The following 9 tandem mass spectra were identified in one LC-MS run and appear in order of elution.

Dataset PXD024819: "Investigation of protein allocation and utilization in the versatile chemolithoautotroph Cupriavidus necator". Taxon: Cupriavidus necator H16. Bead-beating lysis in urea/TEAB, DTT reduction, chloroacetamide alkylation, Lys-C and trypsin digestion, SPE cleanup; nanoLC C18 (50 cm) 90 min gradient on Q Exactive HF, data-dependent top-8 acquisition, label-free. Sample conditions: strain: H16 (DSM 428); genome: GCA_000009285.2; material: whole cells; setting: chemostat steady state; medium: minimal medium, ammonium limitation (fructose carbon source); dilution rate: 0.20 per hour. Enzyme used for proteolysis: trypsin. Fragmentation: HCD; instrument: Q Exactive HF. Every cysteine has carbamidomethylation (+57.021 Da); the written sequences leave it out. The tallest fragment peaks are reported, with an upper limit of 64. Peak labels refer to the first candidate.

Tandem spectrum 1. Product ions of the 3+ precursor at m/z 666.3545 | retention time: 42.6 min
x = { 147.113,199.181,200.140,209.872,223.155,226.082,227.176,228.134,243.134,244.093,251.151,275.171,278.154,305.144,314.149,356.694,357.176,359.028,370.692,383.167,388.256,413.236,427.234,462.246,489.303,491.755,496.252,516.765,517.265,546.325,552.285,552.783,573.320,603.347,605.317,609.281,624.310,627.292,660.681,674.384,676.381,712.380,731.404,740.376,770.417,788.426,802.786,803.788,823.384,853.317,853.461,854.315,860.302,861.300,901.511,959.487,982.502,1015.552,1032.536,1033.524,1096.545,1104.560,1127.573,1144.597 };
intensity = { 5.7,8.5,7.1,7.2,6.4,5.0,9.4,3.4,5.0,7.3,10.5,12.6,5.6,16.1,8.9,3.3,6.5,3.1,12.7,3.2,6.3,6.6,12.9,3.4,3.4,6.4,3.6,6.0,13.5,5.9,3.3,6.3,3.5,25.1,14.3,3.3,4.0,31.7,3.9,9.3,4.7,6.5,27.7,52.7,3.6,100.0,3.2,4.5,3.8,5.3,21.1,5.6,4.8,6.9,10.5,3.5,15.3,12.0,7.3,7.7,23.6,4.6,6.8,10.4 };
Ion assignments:
- 147.11: y1
- 275.17: y3
- 388.26: y4
- 489.30: y5
- 546.33: y6
- 603.35: y7
- 674.38: y8
- 731.40: y9
- 788.43: y10
- 901.51: y11
- 1015.55: y12
- 1144.60: y13
- 251.15: b2
- 627.29: b6
- 314.15: b6++
- 740.38: b7
- 370.69: b7++
- 853.46: b8
- 427.23: b8++
- 982.50: b9
- 491.76: b9++
- 1096.55: b10
- 605.32: b11++
- 200.14: y2-H2O
- 770.42: y10-H2O
- 1127.57: y13-NH3
- 462.25: b5-H2O
- 609.28: b6-H2O
- 305.14: b6-H2O++
- 676.38: b7-CH4SO
- 223.16: a2
- 712.38: a7
- 660.68: precursor-NH3+++
- 199.18: internal II-CO
- 226.08: internal EN-H2O
- 227.18: internal II
- 228.13: internal NL
- 243.13: internal IE
- 244.09: internal EN
- 357.18: internal IEN
Proposed peptides:
1. HLGATM(ox)IIENLGGAGGTIGAK [99%]

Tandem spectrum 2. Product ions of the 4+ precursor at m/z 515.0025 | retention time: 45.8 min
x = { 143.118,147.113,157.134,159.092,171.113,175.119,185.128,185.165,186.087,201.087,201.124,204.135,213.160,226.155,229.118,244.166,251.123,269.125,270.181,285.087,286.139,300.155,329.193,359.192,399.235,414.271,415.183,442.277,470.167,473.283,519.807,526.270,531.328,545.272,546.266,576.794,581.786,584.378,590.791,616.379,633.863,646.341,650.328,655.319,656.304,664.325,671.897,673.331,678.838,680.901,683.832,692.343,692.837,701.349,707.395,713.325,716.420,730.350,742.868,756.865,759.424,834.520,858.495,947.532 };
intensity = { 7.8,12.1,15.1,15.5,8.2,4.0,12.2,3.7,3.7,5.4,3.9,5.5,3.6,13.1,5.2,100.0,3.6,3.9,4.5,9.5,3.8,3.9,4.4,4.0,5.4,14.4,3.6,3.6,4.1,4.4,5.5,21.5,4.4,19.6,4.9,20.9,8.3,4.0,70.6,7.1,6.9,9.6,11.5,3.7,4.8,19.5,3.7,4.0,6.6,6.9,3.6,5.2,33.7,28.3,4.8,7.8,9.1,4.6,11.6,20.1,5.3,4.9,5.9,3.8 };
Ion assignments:
- 147.11: y1
- 244.17: y2
- 359.19: y3
- 545.27: y4
- 673.33: y5
- 730.35: y6
- 399.24: b3
- 526.27: b8++
- 590.79: b9++
- 664.33: b10++
- 692.84: b11++
- 756.87: b12++
- 226.16: y2-H2O
- 655.32: y5-H2O
- 656.30: y5-NH3
- 713.33: y6-NH3
- 269.13: b2-NH3
- 581.79: b9-H2O++
- 683.83: b11-H2O++
- 186.09: internal GQ
- 159.09: Imm-W
Proposed peptides:
1. ERIFSFRDEFGQWDPK [99%]

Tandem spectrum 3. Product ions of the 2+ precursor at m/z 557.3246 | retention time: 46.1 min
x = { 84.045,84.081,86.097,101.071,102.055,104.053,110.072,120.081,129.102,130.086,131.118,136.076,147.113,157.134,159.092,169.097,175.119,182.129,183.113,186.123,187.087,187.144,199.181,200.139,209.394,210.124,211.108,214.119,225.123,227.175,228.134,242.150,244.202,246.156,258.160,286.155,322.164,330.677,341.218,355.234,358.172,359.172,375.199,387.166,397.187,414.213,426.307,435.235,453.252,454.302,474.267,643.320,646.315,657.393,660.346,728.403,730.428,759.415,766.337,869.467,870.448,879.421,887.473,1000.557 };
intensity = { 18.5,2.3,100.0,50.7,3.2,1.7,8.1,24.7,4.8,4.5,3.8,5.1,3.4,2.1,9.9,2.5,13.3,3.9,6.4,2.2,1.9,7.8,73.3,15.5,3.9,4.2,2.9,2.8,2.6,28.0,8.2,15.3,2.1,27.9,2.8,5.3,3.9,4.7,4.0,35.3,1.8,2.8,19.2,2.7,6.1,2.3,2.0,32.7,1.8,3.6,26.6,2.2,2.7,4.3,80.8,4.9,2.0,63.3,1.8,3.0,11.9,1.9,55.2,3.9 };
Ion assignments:
- 175.12: y1
- 246.16: y2
- 375.20: y3
- 474.27: y4
- 660.35: y5
- 330.68: y5++
- 759.42: y6
- 887.47: y7
- 1000.56: y8
- 227.18: b2
- 355.23: b3
- 454.30: b4
- 358.17: y3-NH3
- 643.32: y5-NH3
- 322.16: y5-NH3++
- 869.47: y7-H2O
- 870.45: y7-NH3
- 435.24: y7-H2O++
- 199.18: a2
- 426.31: a4
- 200.14: internal QV-CO
- 228.13: internal QV
- 242.15: internal LQ
- 258.16: internal VW-CO
- 286.16: internal VW
- 341.22: internal LQV
- 414.21: internal QVW
- 84.05: Imm-E-H2O
- 86.10: Imm-L/I
- 101.07: Imm-Q
- 102.06: Imm-E
- 159.09: Imm-W
Proposed peptides:
1. LLQVWVEAR [99%]

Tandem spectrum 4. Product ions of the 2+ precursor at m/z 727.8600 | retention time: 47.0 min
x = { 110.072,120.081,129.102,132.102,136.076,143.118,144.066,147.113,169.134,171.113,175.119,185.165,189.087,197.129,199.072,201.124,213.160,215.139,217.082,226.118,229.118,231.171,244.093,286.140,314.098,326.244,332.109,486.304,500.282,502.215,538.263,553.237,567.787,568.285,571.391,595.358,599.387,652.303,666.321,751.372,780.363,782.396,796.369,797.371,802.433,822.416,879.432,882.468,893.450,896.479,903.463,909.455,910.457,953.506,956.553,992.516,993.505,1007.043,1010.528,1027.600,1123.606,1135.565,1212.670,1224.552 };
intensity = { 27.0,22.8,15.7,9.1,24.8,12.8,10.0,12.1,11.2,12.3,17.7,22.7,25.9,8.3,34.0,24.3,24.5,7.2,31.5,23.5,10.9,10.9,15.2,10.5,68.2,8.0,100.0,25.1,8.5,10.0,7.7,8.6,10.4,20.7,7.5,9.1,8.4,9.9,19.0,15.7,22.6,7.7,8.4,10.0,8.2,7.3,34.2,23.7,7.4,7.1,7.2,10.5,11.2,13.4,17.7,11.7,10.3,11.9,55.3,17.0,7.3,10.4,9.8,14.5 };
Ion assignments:
- 132.10: y1
- 231.17: y2
- 595.36: y5
- 882.47: y8
- 953.51: y9
- 1010.53: y10
- 1123.61: y11
- 217.08: b2
- 332.11: b3
- 502.22: b5
- 1224.55: b12
- 213.16: y2-H2O
- 992.52: y10-H2O
- 993.51: y10-NH3
- 199.07: b2-H2O
- 314.10: b3-H2O
- 189.09: a2
- 143.12: internal LG-CO
- 171.11: internal LG
- 201.12: internal DL-CO
- 229.12: internal DL
- 286.14: internal DLG
- 110.07: Imm-H
Proposed peptides:
1. DTDLGAGTEHLNVI [99%]

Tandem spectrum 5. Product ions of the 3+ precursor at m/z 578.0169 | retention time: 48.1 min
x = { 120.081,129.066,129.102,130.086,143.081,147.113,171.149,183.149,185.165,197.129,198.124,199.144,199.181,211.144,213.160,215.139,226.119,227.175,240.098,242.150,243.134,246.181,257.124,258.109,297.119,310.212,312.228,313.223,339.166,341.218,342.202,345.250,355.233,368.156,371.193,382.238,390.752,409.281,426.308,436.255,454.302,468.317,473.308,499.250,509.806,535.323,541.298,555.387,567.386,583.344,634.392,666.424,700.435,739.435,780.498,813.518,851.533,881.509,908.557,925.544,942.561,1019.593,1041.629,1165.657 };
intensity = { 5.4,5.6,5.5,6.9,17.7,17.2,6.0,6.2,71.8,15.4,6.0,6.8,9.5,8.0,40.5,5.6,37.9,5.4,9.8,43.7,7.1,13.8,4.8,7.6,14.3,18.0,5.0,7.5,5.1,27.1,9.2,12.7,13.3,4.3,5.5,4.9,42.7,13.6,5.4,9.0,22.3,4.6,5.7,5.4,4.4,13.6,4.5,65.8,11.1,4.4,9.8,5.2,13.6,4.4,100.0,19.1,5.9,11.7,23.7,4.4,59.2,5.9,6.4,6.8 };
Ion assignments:
- 147.11: y1
- 246.18: y2
- 345.25: y3
- 555.39: y5
- 780.50: y7
- 390.75: y7++
- 851.53: y8
- 908.56: y9
- 1165.66: y11
- 143.08: b2
- 242.15: b3
- 341.22: b4
- 454.30: b5
- 567.39: b6
- 881.51: b9
- 129.10: y1-H2O
- 130.09: y1-NH3
- 666.42: y6-NH3
- 382.24: y7-NH3++
- 1019.59: y10-NH3
- 313.22: a4
- 426.31: a5
- 129.07: internal GA
- 171.15: internal VV-CO
- 183.15: internal PI-CO
- 198.12: internal PQ-CO
- 199.14: internal VV
- 199.18: internal LI-CO
- 211.14: internal PI
- 215.14: internal IE-CO
- 226.12: internal PQ
- 227.18: internal LI
- 240.10: internal EQ-H2O
- 243.13: internal IE
- 257.12: internal QGA
- 258.11: internal EQ
- 310.21: internal PIV
- 312.23: internal VVL
- 371.19: internal IEQ
- 409.28: internal PIVV
- 436.26: internal PQPI
- 535.32: internal PQPIV
- 634.39: internal PQPIVV
Proposed peptides:
1. AAVVLIEQGAPQPIVVK [99%]
Another precursor seems to contribute: LVELNLQVVK, charge 2, m/z 577.86; its peaks: b2 213.16, b3 342.20, y4 473.31, y6 700.44, y7 813.52, y8 942.56, y9 1041.63

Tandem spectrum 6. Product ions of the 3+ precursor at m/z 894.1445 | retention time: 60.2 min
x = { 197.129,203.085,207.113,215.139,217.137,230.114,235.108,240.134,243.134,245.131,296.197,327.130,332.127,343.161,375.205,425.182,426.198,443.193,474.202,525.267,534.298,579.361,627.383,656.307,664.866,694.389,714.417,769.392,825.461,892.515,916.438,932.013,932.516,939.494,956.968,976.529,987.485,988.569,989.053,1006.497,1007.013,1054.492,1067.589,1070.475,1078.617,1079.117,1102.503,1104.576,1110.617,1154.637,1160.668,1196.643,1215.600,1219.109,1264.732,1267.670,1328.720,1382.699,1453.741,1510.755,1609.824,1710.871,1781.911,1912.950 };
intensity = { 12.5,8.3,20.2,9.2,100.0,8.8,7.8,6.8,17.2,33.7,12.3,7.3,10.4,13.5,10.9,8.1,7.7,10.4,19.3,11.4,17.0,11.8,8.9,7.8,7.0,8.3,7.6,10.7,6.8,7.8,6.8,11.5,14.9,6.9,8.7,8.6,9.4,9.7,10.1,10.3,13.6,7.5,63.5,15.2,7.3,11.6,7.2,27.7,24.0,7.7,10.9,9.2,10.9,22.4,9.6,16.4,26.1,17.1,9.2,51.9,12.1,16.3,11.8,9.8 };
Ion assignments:
- 627.38: y6
- 714.42: y7
- 1328.72: y13
- 664.87: y13++
- 825.46: y16++
- 932.01: y18++
- 1110.62: y21++
- 1267.67: b24++
- 1264.73: y13-CH4SO
- 1078.62: y21-CH4SO++
- 443.19: b4-H2O
- 932.52: y18++ M+1
- 1079.12: y21-CH4SO++ M+1
Proposed peptides:
1. EPFSPFINVLAHPSAVM(ox)ISPAALQK [90%]

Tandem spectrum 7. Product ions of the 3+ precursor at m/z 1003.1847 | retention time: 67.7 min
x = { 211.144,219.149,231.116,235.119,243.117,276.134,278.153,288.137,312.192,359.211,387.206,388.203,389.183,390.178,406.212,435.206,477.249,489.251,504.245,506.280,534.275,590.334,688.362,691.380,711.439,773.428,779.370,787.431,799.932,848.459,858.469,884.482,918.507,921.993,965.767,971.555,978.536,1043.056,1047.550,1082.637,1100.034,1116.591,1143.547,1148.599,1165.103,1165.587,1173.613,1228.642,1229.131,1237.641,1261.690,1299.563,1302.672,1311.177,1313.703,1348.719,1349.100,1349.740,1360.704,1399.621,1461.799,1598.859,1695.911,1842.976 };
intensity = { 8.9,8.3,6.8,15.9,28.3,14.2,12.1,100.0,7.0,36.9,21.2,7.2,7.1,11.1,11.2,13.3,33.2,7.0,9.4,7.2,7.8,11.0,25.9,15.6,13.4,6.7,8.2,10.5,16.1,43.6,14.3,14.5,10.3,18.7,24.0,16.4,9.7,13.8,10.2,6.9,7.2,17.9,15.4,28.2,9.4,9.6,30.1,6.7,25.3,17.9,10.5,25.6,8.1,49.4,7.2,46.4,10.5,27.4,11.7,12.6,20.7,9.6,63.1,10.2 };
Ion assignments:
- 278.15: y2
- 406.21: y3
- 477.25: y4
- 590.33: y5
- 691.38: y6
- 918.51: y8
- 1047.55: y9
- 1148.60: y10
- 1261.69: y11
- 1348.72: y12
- 1461.80: y13
- 1598.86: y14
- 799.93: y14++
- 1695.91: y15
- 848.46: y15++
- 1842.98: y16
- 921.99: y16++
- 978.54: y17++
- 1043.06: y18++
- 1116.59: y19++
- 1173.61: y20++
- 1237.64: y21++
- 1311.18: y22++
- 1360.70: y23++
- 288.14: b3
- 387.21: b4
- 534.28: b5
- 388.20: y3-H2O
- 389.18: y3-NH3
- 787.43: y7-NH3
- 1165.10: y20-NH3++
- 1228.64: y21-H2O++
- 1229.13: y21-NH3++
- 1302.67: y22-NH3++
- 359.21: a4
- 506.28: a5
- 231.12: internal MV
- 235.12: internal PH
- 276.13: internal FQ
- 390.18: internal FQN
- 435.21: internal GMVF
- 504.25: internal NFEL
Proposed peptides:
1. VGMVFQNFELFPHLSITENLTIAQMK [99%]

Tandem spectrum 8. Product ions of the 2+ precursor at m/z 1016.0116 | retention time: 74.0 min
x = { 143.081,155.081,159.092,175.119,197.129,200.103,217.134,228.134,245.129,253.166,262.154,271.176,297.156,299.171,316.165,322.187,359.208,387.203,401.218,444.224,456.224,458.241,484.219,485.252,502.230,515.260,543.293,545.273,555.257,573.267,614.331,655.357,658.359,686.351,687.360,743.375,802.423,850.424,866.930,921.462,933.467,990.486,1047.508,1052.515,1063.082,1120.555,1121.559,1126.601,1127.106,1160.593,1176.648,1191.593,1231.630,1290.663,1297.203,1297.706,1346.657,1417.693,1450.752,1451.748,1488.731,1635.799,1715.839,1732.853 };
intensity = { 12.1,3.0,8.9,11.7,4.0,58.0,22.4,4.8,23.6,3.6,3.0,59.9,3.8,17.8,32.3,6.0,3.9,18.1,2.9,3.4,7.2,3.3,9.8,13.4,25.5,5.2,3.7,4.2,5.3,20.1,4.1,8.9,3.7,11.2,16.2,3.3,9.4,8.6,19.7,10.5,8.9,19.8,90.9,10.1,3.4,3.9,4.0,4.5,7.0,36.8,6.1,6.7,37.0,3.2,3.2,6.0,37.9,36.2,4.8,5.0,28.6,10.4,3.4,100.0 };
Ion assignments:
- 175.12: y1
- 322.19: y2
- 485.25: y3
- 655.36: y5
- 802.42: y6
- 933.47: y7
- 990.49: y8
- 1047.51: y9
- 1160.59: y10
- 1231.63: y11
- 1346.66: y12
- 1417.69: y13
- 1488.73: y14
- 1635.80: y15
- 1732.85: y16
- 866.93: y16++
- 143.08: b2
- 200.10: b3
- 299.17: b4
- 543.29: b6
- 614.33: b7
- 1715.84: y16-NH3
- 271.18: a4
- 197.13: internal VP
- 217.13: internal PF-CO
- 228.13: internal AGV
- 245.13: internal PF
- 316.17: internal PFA
- 387.20: internal PFAA
- 401.22: internal GVPF
- 502.23: internal PFAAD
- 573.27: internal PFAADA
Proposed peptides:
1. AAGVPFAADAIGGMFGIYFR [99%]

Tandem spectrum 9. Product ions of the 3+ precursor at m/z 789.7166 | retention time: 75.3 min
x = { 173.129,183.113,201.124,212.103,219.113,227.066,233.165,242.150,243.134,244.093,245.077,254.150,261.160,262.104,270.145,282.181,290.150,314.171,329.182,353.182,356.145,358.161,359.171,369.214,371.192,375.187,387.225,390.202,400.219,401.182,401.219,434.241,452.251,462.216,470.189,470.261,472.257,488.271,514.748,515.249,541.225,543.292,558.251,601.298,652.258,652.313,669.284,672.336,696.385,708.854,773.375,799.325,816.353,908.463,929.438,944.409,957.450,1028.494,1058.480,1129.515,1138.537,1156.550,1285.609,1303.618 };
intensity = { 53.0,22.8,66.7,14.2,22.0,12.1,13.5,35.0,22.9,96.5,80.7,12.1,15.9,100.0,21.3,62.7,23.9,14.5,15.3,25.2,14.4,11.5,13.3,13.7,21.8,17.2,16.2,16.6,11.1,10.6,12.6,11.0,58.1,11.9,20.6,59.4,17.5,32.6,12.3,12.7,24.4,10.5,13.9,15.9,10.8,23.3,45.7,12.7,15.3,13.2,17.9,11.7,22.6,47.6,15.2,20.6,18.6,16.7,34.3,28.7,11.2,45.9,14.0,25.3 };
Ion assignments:
- 262.10: y2
- 375.19: y3
- 462.22: y4
- 201.12: b2
- 387.23: b4
- 488.27: b5
- 957.45: b9
- 1028.49: b10
- 1156.55: b11
- 1303.62: b12
- 244.09: y2-H2O
- 245.08: y2-NH3
- 358.16: y3-NH3
- 515.25: y5-H2O
- 183.11: b2-H2O
- 282.18: b3-H2O
- 369.21: b4-H2O
- 470.26: b5-H2O
- 1138.54: b11-H2O
- 1285.61: b12-H2O
- 173.13: a2
- 219.11: internal AF
- 233.17: internal FL-CO
- 242.15: internal LQ
- 243.13: internal LE
- 261.16: internal FL
- 290.15: internal AFA
- 314.17: internal LEA
- 329.18: internal SLQ
- 356.15: internal PEE
- 390.20: internal FLE
- 400.22: internal ASLQ
- 470.19: internal PEEN
- 541.23: internal PEENA
- 669.28: internal PEENAQ
Proposed peptides:
1. VTVSTPEENAQFLEAFAASLQD [90%]